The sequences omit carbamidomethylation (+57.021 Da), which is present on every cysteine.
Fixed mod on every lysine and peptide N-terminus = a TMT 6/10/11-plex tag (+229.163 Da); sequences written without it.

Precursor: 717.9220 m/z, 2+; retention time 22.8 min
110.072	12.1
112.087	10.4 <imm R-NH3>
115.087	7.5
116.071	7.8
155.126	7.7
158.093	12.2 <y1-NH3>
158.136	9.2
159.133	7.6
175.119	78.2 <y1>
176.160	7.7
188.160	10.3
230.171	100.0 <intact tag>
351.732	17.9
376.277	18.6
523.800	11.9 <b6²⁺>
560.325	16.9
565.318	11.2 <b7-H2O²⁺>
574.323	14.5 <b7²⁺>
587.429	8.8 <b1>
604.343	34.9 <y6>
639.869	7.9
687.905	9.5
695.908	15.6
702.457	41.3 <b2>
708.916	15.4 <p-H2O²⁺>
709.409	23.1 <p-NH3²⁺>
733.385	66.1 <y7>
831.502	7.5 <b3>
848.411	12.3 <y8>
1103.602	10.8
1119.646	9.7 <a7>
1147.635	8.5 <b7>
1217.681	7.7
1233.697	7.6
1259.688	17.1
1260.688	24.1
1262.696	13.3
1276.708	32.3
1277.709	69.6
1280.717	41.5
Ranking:
1) KDEGTGTLR (99%)
Modified residues: only the fixed ones | Monoisotopic mass: 1433.8244 Da | Precursor mass error: +3.5 ppm | Explained intensity: 55% | Protein match: Talin-1 (Tln1, P26039) | Observed mass: 1433.829 Da

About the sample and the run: The sample analysed here came from Mus musculus. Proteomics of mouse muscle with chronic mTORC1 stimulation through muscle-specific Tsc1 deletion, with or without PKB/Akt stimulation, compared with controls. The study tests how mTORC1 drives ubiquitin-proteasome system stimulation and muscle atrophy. Experimental condition: material: skeletal muscle. The enzyme used for digestion was trypsin. Spectrometer: Q Exactive HF.